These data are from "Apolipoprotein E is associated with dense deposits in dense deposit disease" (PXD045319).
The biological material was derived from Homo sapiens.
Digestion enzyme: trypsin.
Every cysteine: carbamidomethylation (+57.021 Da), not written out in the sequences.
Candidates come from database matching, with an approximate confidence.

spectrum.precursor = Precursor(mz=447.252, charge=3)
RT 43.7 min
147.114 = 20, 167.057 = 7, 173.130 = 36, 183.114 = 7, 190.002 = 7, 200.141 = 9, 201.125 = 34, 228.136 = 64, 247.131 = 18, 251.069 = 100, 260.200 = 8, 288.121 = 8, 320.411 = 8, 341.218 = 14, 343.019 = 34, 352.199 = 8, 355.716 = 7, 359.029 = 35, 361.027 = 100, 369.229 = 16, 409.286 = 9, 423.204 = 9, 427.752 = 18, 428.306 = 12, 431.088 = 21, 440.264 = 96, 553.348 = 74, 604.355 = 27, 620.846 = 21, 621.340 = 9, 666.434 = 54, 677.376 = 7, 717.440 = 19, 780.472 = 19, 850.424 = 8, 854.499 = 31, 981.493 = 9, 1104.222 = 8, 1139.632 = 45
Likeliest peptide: VTGEVHIGGVMLK (confidence 99%)
Theoretical neutral mass: 1338.7330 Da | Source protein: Fermitin family homolog 2 (FERMT2, Q96AC1) | Location: 35-47 | Taxon: Homo sapiens | Observed mass: 1338.734 Da
Identified fragments: {"y1": 147.114, "y2": 260.200, "y6": 604.355, "y7": 717.440, "y8": 854.499, "y8^2": 427.752, "y11": 1139.632, "y12^2": 620.846, "b2": 201.125, "b2-H2O": 183.114, "a2": 173.130, "internal IGG": 228.136, "internal TGE": 288.121, "internal GEVH": 423.204}